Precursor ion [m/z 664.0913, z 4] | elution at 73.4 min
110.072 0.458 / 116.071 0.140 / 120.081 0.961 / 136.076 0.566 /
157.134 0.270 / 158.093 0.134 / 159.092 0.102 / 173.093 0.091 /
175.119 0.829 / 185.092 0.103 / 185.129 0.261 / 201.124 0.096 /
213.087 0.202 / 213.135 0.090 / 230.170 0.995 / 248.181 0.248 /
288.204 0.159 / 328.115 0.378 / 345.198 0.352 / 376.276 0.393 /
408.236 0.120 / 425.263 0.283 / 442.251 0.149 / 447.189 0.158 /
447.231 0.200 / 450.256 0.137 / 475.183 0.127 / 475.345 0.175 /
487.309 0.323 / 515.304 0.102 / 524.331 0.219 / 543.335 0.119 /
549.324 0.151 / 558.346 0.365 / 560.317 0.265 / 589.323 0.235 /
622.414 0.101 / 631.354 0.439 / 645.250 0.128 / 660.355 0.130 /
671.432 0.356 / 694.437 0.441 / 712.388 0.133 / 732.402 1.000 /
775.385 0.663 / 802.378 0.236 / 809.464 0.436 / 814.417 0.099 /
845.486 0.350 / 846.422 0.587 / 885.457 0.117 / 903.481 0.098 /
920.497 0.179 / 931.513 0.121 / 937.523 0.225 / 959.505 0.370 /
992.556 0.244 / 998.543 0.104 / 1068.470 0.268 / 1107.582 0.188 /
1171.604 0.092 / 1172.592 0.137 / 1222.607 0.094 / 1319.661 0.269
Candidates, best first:
- DPFADAIK(+229.16)GNDDDIQDGLVHIR [strong, 90%]
Modifications: a TMT 6/10/11-plex tag on K8
Theoretical neutral mass: 2652.3346 Da
Mass error: +0.5 ppm
Bonds covered: 9 of 21
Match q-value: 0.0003
Protein: Eukaryotic translation initiation factor eIF1 (eIF1, Q9VZS3)
Protein positions: 10-31
Organism: Drosophila melanogaster
Stretches of unproven order: D1-P2, F3-D13, G17-L18
Fragment ions:
110.072 0.458 <immonium H> / 116.071 0.140 <none> / 120.081 0.961 <immonium F> / 136.076 0.566 <none> /
157.134 0.270 <none> / 158.093 0.134 <y1-NH3+> / 159.092 0.102 <none> / 173.093 0.091 <none> /
175.119 0.829 <y1+> / 185.092 0.103 <a2+> / 185.129 0.261 <none> / 201.124 0.096 <none> /
213.087 0.202 <b2+> / 213.135 0.090 <y3++> / 230.170 0.995 <tag ion> / 248.181 0.248 <none> /
288.204 0.159 <y2+> / 328.115 0.378 <none> / 345.198 0.352 <none> / 376.276 0.393 <none> /
408.236 0.120 <y3-NH3+> / 425.263 0.283 <y3+> / 442.251 0.149 <none> / 447.189 0.158 <none> /
447.231 0.200 <none> / 450.256 0.137 <none> / 475.183 0.127 <none> / 475.345 0.175 <none> /
487.309 0.323 <none> / 515.304 0.102 <none> / 524.331 0.219 <y4+> / 543.335 0.119 <none> /
549.324 0.151 <none> / 558.346 0.365 <none> / 560.317 0.265 <none> / 589.323 0.235 <none> /
622.414 0.101 <none> / 631.354 0.439 <none> / 645.250 0.128 <none> / 660.355 0.130 <none> /
671.432 0.356 <none> / 694.437 0.441 <y6+> / 712.388 0.133 <none> / 732.402 1.000 <none> /
775.385 0.663 <none> / 802.378 0.236 <b13++> / 809.464 0.436 <y7+> / 814.417 0.099 <none> /
845.486 0.350 <none> / 846.422 0.587 <none> / 885.457 0.117 <none> / 903.481 0.098 <none> /
920.497 0.179 <y8-NH3+> / 931.513 0.121 <none> / 937.523 0.225 <y8+> / 959.505 0.370 <none> /
992.556 0.244 <none> / 998.543 0.104 <none> / 1068.470 0.268 <none> / 1107.582 0.188 <none> /
1171.604 0.092 <none> / 1172.592 0.137 <none> / 1222.607 0.094 <none> / 1319.661 0.269 <none>

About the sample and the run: Species of origin: Drosophila melanogaster. Proteins were cut into peptides with trypsin. Dissociation method: HCD.